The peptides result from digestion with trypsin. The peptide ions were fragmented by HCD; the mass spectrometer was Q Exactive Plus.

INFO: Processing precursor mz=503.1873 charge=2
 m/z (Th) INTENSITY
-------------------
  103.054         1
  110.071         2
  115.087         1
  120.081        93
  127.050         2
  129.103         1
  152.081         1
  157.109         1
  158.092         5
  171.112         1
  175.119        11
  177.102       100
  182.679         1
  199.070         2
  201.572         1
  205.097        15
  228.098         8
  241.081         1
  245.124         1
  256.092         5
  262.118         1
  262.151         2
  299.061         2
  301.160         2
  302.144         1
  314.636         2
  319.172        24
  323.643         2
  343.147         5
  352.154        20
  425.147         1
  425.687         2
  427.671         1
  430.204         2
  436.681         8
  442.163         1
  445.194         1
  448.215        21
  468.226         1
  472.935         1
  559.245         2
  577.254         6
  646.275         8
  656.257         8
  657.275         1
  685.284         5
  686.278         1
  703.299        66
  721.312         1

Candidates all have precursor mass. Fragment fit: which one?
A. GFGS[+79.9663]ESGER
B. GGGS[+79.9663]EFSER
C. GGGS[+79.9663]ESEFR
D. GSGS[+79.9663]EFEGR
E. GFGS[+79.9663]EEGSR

GFGS[+79.9663]EEGSR, labeled E. Looking at matched b and y ions, we get 5 for A, 1 for B, 1 for C, 1 for D and 7 for E.

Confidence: firm
Labelled peaks:
mz,ion
120.081,F immonium
157.109,y1-H2O
158.092,y1-NH3
175.119,y1
177.102,a2
205.097,b2
245.124,y2-NH3
262.118,b3
262.151,y2
301.160,y3-H2O
302.144,y3-NH3
319.172,y3
323.643,y6-H3PO4^2
352.154,y7-H3PO4^2
425.687,y8-H3PO4^2
430.204,y4-H2O
448.215,y4
559.245,y5-H2O
577.254,y5
646.275,y6-H3PO4
703.299,y7-H3PO4